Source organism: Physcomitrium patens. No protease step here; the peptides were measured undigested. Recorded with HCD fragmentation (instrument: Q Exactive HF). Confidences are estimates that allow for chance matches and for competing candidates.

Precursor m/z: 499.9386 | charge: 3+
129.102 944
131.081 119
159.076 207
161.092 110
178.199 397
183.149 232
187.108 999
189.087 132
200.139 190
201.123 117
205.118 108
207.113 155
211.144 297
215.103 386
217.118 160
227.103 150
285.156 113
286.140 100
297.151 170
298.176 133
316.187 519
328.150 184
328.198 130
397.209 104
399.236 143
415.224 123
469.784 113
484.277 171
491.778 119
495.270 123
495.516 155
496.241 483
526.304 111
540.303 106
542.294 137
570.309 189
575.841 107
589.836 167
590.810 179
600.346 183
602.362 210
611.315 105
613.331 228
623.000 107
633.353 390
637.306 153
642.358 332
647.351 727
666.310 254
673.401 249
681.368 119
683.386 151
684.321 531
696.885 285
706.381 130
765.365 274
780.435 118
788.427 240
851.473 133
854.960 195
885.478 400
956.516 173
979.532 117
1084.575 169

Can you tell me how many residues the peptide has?
A total of 15 residues.

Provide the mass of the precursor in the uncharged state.
Take the m/z, subtract 1.00728, multiply what remains by 3, and you get 1496.794 Da.

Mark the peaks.
y2 (205.118), y6 (602.362), y7 (673.401), y8 (788.427), y9 (885.478), y10 (956.516), y11 (1084.575), y13²⁺ (642.358), b2 (215.103), b3 (286.140), b5 (542.294), b6 (613.331), b12²⁺ (590.810), b13²⁺ (647.351), b14²⁺ (696.885), y7-H2O²⁺ (328.198), y13-H2O²⁺ (633.353), b4-NH3 (397.209), a2 (187.108), internal AKQA (399.236)

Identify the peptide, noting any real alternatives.
DVAKQAPDAARGLVS
ID confidence: 99%

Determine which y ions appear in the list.
y2, y6, y7, y8, y9, y10, y11 and y13.

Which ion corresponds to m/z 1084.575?
The ion at m/z 1084.575 is y11, corresponding to the last 11 residues (QAPDAARGLVS), charge 1+.

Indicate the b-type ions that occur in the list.
b2, b3, b5, b6, b12, b13 and b14.

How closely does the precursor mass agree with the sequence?
The computed m/z is 499.9388; the error is therefore -0.5 ppm.